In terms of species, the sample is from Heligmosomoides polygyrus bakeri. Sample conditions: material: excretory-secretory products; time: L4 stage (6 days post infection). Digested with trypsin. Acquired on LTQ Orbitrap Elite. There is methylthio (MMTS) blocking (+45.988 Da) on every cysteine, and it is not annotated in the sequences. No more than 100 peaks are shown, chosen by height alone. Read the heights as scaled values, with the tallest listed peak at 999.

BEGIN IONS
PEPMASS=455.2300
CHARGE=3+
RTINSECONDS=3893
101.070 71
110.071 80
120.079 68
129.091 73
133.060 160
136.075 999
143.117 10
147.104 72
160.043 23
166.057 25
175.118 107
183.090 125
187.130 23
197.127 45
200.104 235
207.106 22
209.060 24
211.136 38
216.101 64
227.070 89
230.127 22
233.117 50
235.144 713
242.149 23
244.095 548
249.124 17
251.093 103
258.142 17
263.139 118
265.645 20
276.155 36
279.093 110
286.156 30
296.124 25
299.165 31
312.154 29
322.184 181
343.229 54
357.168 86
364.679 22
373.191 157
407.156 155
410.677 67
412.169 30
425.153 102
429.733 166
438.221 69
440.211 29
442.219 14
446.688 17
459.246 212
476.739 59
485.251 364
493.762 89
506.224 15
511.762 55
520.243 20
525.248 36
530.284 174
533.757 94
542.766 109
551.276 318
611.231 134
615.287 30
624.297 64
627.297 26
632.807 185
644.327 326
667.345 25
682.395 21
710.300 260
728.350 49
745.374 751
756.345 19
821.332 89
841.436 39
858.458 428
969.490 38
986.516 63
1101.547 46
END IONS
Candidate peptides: {"VYDQLTNAHFR": 0.99}
Precursor error: +0.1 ppm
Bonds covered: 10 of 10
Protein match: Gamma-glutamyltranspeptidase (HPBE_LOCUS16606, A0A3P8BLR6)
Measured neutral mass: 1362.668 Da
Order taken from the database: none
Annotation: imm(Q) = 101.070 | imm(H) = 110.071 | imm(F) = 120.079 | imm(Y) = 136.075 | y1 = 175.118 | y3++ = 230.127 | a2 = 235.144 | int(QL) = 242.149 | int(DQ) = 244.095 | b2 = 263.139 | y4++ = 265.645 | y2 = 322.184 | y6-NH3++ = 364.679 | y6++ = 373.191 | int(YDQ) = 407.156 | y7++ = 429.733 | y3-NH3 = 442.219 | y3 = 459.246 | y8-NH3++ = 485.251 | y8++ = 493.762 | b4 = 506.224 | int(YDQL) = 520.243 | y4 = 530.284 | y9-NH3++ = 542.766 | y9++ = 551.276 | y10-NH3++ = 624.297 | y5-NH3 = 627.297 | y10++ = 632.807 | y5 = 644.327 | y6-NH3 = 728.350 | y6 = 745.374 | y7-NH3 = 841.436 | y7 = 858.458 | y8-NH3 = 969.490 | y8 = 986.516 | y9 = 1101.547